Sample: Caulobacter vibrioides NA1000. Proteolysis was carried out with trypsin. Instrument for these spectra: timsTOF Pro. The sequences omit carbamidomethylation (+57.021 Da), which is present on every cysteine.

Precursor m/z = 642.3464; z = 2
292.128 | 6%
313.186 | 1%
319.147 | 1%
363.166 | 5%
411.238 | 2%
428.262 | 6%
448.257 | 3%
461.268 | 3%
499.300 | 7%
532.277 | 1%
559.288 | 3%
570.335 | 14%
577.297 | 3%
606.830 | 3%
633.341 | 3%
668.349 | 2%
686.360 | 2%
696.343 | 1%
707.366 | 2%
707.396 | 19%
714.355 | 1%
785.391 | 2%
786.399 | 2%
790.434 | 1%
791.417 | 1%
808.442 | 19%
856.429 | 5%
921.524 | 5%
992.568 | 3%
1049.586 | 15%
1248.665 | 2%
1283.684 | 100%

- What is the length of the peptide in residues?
  A total of 13 residues.

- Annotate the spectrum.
  428.262 = y4; 499.300 = y5; 570.335 = y6; 707.396 = y7; 808.442 = y8; 921.524 = y9; 461.268 = y9++; 992.568 = y10; 1049.586 = y11; 606.830 = y12++; 292.128 = b3; 363.166 = b4; 577.297 = b6; 714.355 = b7; 785.391 = b8; 856.429 = b9; 411.238 = y4-NH3; 790.434 = y8-H2O; 791.417 = y8-NH3; 559.288 = b6-H2O; 696.343 = b7-H2O; 686.360 = a7; 633.341 = p-H2O++; 1283.684 = p; 786.399 = b8 isotope

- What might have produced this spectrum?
  AYGALTHAAPGVR (99%)

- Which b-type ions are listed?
  b3, b4, b6, b7, b8 and b9.

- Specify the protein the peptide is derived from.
  5-methyltetrahydropteroyltriglutamate--homocysteine methyltransferase (metE, Q9AAW1), residues 243 to 255.

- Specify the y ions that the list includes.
  y4, y5, y6, y7, y8, y9, y10, y11 and y12.

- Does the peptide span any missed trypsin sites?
  No missed sites.